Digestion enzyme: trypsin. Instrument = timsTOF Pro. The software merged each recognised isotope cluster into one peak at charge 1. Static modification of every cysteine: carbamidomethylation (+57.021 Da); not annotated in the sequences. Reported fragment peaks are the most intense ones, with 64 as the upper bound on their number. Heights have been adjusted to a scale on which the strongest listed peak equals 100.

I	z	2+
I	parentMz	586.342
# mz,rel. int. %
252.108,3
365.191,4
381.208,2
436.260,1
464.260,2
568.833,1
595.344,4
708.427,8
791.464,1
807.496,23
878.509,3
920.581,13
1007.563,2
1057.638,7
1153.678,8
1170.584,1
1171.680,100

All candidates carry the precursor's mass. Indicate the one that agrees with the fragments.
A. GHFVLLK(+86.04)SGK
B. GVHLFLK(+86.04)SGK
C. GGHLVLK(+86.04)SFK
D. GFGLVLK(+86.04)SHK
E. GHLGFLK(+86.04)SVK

GGHLVLK(+86.04)SFK, option C. Matched b and y ions per candidate: 0 for A, 0 for B, 10 for C, 0 for D and 2 for E.

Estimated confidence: 90%
Assigned peaks: b3 252.108, b4 365.191, y3 381.208, b5 464.260, y4 595.344, y5 708.427, y6 807.496, b8 878.509, y7 920.581, b9-H2O 1007.563, y8 1057.638, p 1171.680